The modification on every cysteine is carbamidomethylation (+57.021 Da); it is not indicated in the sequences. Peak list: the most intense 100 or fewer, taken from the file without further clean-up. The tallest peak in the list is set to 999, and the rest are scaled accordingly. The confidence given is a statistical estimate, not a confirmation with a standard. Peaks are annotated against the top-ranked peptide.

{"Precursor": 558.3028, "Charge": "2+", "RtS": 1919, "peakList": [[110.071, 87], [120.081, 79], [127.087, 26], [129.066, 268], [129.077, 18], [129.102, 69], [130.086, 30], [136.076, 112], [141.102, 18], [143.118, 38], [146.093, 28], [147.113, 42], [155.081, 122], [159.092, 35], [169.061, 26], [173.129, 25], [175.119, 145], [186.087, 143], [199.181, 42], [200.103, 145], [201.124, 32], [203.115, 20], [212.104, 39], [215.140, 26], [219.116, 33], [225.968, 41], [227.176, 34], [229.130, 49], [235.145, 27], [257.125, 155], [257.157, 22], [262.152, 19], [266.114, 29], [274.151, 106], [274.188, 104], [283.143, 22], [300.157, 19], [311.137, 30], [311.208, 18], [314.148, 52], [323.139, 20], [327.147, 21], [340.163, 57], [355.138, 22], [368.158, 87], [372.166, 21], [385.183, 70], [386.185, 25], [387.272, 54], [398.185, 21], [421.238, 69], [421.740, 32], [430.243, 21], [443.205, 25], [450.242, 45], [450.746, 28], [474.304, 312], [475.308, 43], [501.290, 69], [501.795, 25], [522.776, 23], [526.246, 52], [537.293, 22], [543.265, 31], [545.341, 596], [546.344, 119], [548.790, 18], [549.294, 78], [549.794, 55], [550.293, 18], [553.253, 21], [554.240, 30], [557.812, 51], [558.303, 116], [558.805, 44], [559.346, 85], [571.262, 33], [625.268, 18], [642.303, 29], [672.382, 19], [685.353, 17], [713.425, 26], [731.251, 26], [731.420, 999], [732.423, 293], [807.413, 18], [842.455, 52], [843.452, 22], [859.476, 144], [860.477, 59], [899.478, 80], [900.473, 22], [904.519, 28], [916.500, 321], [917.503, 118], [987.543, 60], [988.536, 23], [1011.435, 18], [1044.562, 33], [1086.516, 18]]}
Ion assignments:
175.119: y1 +R
274.188: y2 +V
387.272: y3 +I
474.304: y4 +S
545.341: y5 +A
731.420: y6 +W
859.476: y7 +Q
430.243: y7++
916.500: y8 +G
987.543: y9 +A
1044.562: y10 +G
129.066: b2 +AG
200.103: b3 +A
257.125: b4 +G
385.183: b5 +Q
571.262: b6 +W
642.303: b7 +A
842.455: y7-NH3
421.238: y7-H2O++
899.478: y8-NH3
450.242: y8-NH3++
368.158: b5-NH3
553.253: b6-H2O
554.240: b6-NH3
625.268: b7-NH3
229.130: a4
543.265: a6
549.294: prec-H2O++
558.303: prec++
173.129: internal SI-CO
186.087: internal GQ
201.124: internal SI
314.148: internal GAGQ
372.166: internal GQW
386.185: internal QWA
443.205: internal AGQW
159.092: immonium W
421.740: y7-H2O++ M+1
450.746: y8-NH3++ M+1
475.308: y4 M+1
546.344: y5 M+1
549.794: prec-H2O++ M+1
550.293: prec-H2O++ M+2
558.805: prec++ M+1
732.423: y6 M+1
843.452: y7-NH3 M+1
860.477: y7 M+1
917.503: y8 M+1
Peptide call: AGAGQWASIVR (high)
Modified residues: none; Theoretical neutral mass: 1114.5883 Da; Mass error: +2.4 ppm; Bonds covered: 10 of 10; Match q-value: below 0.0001; Species: Scophthalmus maximus

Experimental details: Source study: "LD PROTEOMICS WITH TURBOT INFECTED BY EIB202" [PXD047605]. Sample source (organism): Scophthalmus maximus. Experimental condition: material: liver lipid droplets; time: 48 hours post-injection; treatment: PBS injection (control). The proteins were cleaved with trypsin. Mass spectrometer: Q Exactive HF. Fragmentation method: HCD.